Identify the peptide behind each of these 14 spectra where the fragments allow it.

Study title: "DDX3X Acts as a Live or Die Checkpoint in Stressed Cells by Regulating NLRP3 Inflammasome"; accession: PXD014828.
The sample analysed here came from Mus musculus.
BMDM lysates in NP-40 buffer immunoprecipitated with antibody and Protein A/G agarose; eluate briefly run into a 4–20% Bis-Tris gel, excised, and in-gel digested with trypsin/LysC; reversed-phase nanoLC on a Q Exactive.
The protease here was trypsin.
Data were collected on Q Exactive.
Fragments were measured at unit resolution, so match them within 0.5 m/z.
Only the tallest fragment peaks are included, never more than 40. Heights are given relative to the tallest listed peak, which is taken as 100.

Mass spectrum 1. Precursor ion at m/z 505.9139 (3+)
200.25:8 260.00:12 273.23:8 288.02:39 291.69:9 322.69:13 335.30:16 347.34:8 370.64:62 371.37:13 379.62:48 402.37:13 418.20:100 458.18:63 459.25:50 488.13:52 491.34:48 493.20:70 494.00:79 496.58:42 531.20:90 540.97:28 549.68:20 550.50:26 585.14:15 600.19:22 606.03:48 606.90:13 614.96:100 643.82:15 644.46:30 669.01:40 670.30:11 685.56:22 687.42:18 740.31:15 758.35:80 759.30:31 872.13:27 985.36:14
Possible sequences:
#1 (cam)-DDPSQSANLLAEAK | low
#2 DD(cam)PSQSANLLAEAK | very low
#3 D(cam)DPSQSANLLAEAK | very low
Too few site-determining ions to place the modification firmly.
Peak labels (top candidate): 347.34 -> y_3, 418.20 -> y_4, 531.20 -> y_5, 644.46 -> y_6, 322.69 -> y_6++, 614.96 -> y_12++, 288.02 -> b_2, 600.19 -> b_5, 687.42 -> b_6, 872.13 -> b_8, 985.36 -> b_9, 493.20 -> b_9++, 549.68 -> b_10++, 585.14 -> b_11++, 685.56 -> b_13++, 200.25 -> y_2-H2O, 670.30 -> b_6-NH3, 540.97 -> b_10-H2O++, 260.00 -> a_2, 370.64 -> b_7-H2O++ or y_7-H2O++, 379.62 -> b_7++ or y_7++, 740.31 -> b_7-H2O or y_7-H2O, 758.35 -> y_7 or b_7

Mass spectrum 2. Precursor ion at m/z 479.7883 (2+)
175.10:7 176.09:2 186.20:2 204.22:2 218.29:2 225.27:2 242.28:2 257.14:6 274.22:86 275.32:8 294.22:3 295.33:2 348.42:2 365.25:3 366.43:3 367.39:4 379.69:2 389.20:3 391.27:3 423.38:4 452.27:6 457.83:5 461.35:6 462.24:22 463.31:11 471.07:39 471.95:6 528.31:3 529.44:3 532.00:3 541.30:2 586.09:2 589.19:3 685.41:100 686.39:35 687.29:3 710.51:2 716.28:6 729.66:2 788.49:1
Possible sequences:
#1 TQIN(deam)KVVR | very low
#2 GKSPSLTIR | very low
#3 TQ(deam)INKVVR | very low
Peak labels (top candidate): 175.10 -> y_1, 274.22 -> y_2, 365.25 -> y_6++, 685.41 -> b_6, 257.14 -> y_2-NH3, 471.07 -> precursor-H2O++, 686.39 -> b_6 M+1

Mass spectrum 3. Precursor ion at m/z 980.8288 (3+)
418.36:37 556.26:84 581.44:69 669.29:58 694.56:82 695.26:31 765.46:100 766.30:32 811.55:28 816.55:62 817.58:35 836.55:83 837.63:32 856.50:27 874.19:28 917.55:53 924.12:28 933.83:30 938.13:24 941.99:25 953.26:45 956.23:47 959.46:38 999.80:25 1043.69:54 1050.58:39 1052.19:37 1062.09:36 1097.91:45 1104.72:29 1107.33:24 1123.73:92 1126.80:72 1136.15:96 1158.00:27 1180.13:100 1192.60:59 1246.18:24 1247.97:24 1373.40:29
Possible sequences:
#1 DIQQAIFTVDDSVVDLETLAALYENR via the M+2 peak | fairly high
Calculated monoisotopic mass: 2937.4607 Da | Taxon: Mus musculus | Order not fixed by the main ion series: D1-A5, V9-E17, T18-L19, E24-R26
Peak labels: 418.36 -> y_3, 581.44 -> y_4, 694.56 -> y_5, 765.46 -> y_6, 836.55 -> y_7, 1050.58 -> y_9, 1062.09 -> y_19++, 1192.60 -> y_21++, 556.26 -> b_5, 669.29 -> b_6, 816.55 -> b_7, 917.55 -> b_8, 1052.19 -> b_19++, 999.80 -> b_9-NH3, 766.30 -> y_6 M+1, 817.58 -> b_7 M+1, 837.63 -> y_7 M+1

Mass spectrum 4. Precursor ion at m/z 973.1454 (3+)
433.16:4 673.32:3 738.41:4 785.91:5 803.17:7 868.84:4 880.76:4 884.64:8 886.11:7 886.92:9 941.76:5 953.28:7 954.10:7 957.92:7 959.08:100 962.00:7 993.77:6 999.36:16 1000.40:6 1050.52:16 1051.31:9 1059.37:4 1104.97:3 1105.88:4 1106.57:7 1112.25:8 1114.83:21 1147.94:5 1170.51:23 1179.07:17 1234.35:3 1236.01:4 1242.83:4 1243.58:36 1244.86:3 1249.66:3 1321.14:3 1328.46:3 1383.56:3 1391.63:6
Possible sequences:
#1 FN(deam)K(ac)EQQNAFYEILHLPNLNEEQR | low
#2 FNK(ac)EQ(deam)QNAFYEILHLPNLNEEQR | very low
#3 FNK(ac)EQQN(deam)AFYEILHLPNLNEEQR | very low
#4 FNK(ac)EQQ(deam)NAFYEILHLPNLNEEQR | very low
Taxon: Staphylococcus aureus
Peak labels (top candidate): 999.36 -> y_8, 1249.66 -> y_10, 738.41 -> y_12++, 803.17 -> y_13++, 884.64 -> y_14++, 957.92 -> y_15++, 993.77 -> y_16++, 1050.52 -> y_17++, 1114.83 -> y_18++, 1328.46 -> y_21++, 433.16 -> b_3, 1179.07 -> b_19++ or y_19++, 1243.58 -> b_20++ or y_20++, 1000.40 -> y_8 M+1

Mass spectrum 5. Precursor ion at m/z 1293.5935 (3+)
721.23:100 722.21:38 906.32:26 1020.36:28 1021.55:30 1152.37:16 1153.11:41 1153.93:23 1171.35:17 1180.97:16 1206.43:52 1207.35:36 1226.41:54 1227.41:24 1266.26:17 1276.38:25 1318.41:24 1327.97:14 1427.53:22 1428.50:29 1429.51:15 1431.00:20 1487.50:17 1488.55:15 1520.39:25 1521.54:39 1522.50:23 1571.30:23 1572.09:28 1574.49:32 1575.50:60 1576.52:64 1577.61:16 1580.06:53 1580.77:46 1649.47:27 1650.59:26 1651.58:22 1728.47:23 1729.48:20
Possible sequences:
#1 DKVSLTC(cam)M(ox)ITDFFPEDITVEWQWN(deam)GQPAENYK | medium
#2 DKVSLTC(cam)M(ox)ITDFFPEDITVEWQ(deam)WNGQPAENYK | very low
Too few site-determining ions to place the modification firmly.
Peak labels (top candidate): 721.23 -> y_6, 906.32 -> y_8, 1521.54 -> y_12, 1650.59 -> y_13, 1153.11 -> y_19++, 1226.41 -> y_20++, 1427.53 -> b_12, 1574.49 -> b_13, 1487.50 -> b_24++, 1580.06 -> b_26++, 1728.47 -> b_29++, 1318.41 -> y_11-NH3, 1327.97 -> b_22-NH3++ or b_22-H2O++, 722.21 -> y_6 M+1, 1522.50 -> y_12 M+1, 1651.58 -> y_13 M+1

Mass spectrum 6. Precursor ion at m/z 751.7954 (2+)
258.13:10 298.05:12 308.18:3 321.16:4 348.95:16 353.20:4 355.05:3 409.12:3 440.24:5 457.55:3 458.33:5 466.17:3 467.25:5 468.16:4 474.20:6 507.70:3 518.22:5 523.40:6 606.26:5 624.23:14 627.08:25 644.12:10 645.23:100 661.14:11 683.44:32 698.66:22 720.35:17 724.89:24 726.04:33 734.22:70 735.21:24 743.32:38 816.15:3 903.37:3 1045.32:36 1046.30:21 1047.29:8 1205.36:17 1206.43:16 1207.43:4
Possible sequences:
#1 HC(cam)C(cam)PGGFH(cam)C(cam)SAR | very low
Peak labels: 1045.32 -> y_9, 523.40 -> y_9++, 1205.36 -> y_10, 683.44 -> y_11++, 298.05 -> b_2, 816.15 -> b_7, 440.24 -> b_3-H2O, 1046.30 -> y_9 M+1, 1206.43 -> y_10 M+1

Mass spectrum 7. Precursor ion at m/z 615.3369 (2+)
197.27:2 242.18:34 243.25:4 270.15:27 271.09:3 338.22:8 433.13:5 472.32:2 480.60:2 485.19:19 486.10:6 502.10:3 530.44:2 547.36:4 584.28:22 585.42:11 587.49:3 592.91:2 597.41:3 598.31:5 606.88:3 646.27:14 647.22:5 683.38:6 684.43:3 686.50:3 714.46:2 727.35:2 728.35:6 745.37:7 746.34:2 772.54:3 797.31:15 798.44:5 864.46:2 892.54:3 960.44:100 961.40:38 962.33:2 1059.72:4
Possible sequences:
#1 (cam)-LVYNVVFYR | fairly high
Calculated monoisotopic mass: 1228.6604 Da | Taxon: Mus musculus | Order not fixed by the main ion series: L1-V2, Y8-R9
Peak labels: 338.22 -> y_2, 485.19 -> y_3, 584.28 -> y_4, 683.38 -> y_5, 797.31 -> y_6, 960.44 -> y_7, 270.15 -> b_2, 433.13 -> b_3, 547.36 -> b_4, 646.27 -> b_5, 745.37 -> b_6, 892.54 -> b_7, 727.35 -> b_6-H2O, 728.35 -> b_6-NH3, 242.18 -> a_2, 864.46 -> a_7, 486.10 -> y_3 M+1, 585.42 -> y_4 M+1, 647.22 -> b_5 M+1, 684.43 -> y_5 M+1, 746.34 -> b_6 M+1, 798.44 -> y_6 M+1, 961.40 -> y_7 M+1

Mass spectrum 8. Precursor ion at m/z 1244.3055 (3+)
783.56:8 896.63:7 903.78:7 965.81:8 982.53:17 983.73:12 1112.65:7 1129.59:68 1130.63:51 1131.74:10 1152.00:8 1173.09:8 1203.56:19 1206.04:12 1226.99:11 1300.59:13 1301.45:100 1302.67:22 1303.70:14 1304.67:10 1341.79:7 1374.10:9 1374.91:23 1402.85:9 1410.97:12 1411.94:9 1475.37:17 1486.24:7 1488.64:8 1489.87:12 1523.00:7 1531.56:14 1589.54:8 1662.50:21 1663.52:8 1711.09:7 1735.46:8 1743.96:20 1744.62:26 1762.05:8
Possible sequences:
#1 LDN(deam)VGTVTVPAPAPSISGDGDGIEEDIAPGLRVWRR | very low
Peak labels: 783.56 -> b_8-H2O, 1402.85 -> b_15-H2O

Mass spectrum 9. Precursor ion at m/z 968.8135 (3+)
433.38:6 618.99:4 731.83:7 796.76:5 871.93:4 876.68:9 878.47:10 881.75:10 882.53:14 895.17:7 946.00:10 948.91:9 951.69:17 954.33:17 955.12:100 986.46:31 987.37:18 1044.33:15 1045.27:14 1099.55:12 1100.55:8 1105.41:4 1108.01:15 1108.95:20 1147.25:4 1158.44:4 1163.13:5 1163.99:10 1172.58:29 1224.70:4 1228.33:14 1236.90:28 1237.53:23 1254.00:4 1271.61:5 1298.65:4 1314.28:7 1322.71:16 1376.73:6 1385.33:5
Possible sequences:
#1 FNK(ac)EQQNAFYEILHLPN(deam)LTEEQR | very low
#2 FNK(ac)EQQNAFYEILHLPNLTEEQ(deam)R | very low
#3 FN(deam)K(ac)EQQNAFYEILHLPNLTEEQR | very low
#4 FNK(ac)EQQN(deam)AFYEILHLPNLTEEQR | very low
Peak labels (top candidate): 1237.53 -> y_10, 796.76 -> y_13++, 878.47 -> y_14++, 1044.33 -> y_17++, 1108.95 -> y_18++, 881.75 -> y_21+++, 1099.55 -> y_18-H2O++, 1172.58 -> y_19++ or b_19++, 1236.90 -> y_20++ or b_20++

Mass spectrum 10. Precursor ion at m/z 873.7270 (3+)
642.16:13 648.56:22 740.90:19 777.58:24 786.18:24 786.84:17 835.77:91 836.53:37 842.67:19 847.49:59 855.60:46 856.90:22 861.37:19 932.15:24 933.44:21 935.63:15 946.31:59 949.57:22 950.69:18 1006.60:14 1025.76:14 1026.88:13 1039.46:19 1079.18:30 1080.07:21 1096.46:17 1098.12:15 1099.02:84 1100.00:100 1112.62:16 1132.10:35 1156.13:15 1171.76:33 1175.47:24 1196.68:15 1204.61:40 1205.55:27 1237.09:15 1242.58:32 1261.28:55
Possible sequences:
#1 (cam)-AEREDAGFYWC(cam)EVATEDSSVLK | very low
#2 AERE(cam)DAGFYWC(cam)EVATEDSSVLK | very low
#3 AE(cam)REDAGFYWC(cam)EVATEDSSVLK | very low
#4 AERED(cam)AGFYWC(cam)EVATEDSSVLK | very low
Too few site-determining ions to place the modification firmly.
Peak labels (top candidate): 648.56 -> y_6, 949.57 -> y_9, 946.31 -> y_16++, 933.44 -> b_8, 1096.46 -> b_9, 642.16 -> b_10++, 835.77 -> b_13++, 1171.76 -> b_20-H2O++, 777.58 -> y_7 or b_12-H2O++, 1237.09 -> b_21++ or y_21-H2O++

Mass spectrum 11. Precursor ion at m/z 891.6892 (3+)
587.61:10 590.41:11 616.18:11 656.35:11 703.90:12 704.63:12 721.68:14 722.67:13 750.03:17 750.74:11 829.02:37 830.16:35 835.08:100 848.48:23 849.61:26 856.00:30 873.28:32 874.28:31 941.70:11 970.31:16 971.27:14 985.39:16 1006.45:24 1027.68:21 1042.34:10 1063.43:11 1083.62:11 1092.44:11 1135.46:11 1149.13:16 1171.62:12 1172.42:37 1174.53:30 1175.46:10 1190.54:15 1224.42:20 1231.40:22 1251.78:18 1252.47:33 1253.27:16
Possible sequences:
#1 AVC(cam)C(cam)EDH(cam)IHC(cam)C(cam)PAGFQC(cam)HTEK | very low
#2 AVC(cam)C(cam)EDHIH(cam)C(cam)C(cam)PAGFQC(cam)HTEK | very low
#3 AVC(cam)C(cam)EDHIHC(cam)C(cam)PAGFQC(cam)H(cam)TEK | very low
#4 AVC(cam)C(cam)ED(cam)HIHC(cam)C(cam)PAGFQC(cam)HTEK | very low
Too few site-determining ions to place the modification firmly.
Peak labels (top candidate): 1006.45 -> y_8, 1174.53 -> y_10, 873.28 -> y_14++, 970.31 -> y_15++, 1027.68 -> y_16++, 1092.44 -> y_17++, 1172.42 -> y_18++, 1252.47 -> y_19++, 1042.34 -> b_8, 590.41 -> b_9++, 750.74 -> b_11++, 1149.13 -> b_18++, 656.35 -> y_5-H2O, 1190.54 -> b_19-H2O++, 1175.46 -> y_10 M+1

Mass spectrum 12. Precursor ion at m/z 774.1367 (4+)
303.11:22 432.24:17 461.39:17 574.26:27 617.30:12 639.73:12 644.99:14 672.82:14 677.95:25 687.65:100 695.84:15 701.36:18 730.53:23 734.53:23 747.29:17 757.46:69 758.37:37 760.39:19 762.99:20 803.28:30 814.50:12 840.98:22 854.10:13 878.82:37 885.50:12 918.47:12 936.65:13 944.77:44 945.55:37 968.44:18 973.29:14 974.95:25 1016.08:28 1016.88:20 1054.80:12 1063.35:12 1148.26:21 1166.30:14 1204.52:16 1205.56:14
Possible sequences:
#1 C(cam)QIGSSMPSDPVQLQIHNDWLLLQASR | fairly high
Calculated monoisotopic mass: 3092.5172 Da | Taxon: Mus musculus | Order not fixed by the main ion series: C1-D10, P11-V12, L14-D19, W20-L21, Q24-R27
Peak labels: 461.39 -> y_4, 574.26 -> y_5, 687.65 -> y_6, 854.10 -> y_14++, 918.47 -> y_15++, 1016.08 -> y_17++, 677.95 -> y_17+++, 1063.35 -> b_10, 1054.80 -> b_19++, 1204.52 -> b_21++, 747.29 -> b_7-NH3

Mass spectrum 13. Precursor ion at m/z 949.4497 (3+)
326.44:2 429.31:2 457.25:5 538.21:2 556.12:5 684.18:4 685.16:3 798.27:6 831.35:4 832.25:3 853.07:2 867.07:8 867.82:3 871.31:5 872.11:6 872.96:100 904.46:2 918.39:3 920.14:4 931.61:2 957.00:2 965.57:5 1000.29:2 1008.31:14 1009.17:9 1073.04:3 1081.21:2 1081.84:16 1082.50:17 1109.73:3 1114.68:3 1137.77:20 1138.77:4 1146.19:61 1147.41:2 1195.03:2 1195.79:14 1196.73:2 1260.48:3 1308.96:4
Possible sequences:
#1 DDPEVQFSWFVDDVEVHTAQ(deam)TKPR | low
#2 DDPEVQ(deam)FSWFVDDVEVHTAQTKPR | very low
Too few site-determining ions to place the modification firmly.
Peak labels (top candidate): 798.27 -> y_14++, 872.11 -> y_15++, 1008.31 -> y_17++, 1082.50 -> y_18++, 1146.19 -> y_19++, 1195.79 -> y_20++, 1308.96 -> y_22++, 872.96 -> y_22+++, 457.25 -> b_4, 556.12 -> b_5, 684.18 -> b_6, 831.35 -> b_7, 918.39 -> b_8, 538.21 -> b_5-H2O

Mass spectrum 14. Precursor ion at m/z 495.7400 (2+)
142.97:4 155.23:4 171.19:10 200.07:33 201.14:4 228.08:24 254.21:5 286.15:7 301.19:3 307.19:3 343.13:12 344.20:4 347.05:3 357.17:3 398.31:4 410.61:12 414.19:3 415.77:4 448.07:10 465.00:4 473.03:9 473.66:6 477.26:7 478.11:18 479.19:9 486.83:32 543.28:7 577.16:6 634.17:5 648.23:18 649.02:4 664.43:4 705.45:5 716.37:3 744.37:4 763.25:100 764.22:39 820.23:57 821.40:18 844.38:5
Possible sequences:
#1 AVD(cam)AETAEK | very low
#2 (cam)-AVDAETAEK | very low
#3 AVDAE(cam)TAEK | very low
Too few site-determining ions to place the modification firmly.
Peak labels (top candidate): 347.05 -> y_3, 448.07 -> y_4, 577.16 -> y_5, 648.23 -> y_6, 820.23 -> y_7, 410.61 -> y_7++, 171.19 -> b_2, 343.13 -> b_3, 414.19 -> b_4, 543.28 -> b_5, 844.38 -> b_8, 142.97 -> a_2, 486.83 -> precursor-H2O++, 821.40 -> y_7 M+1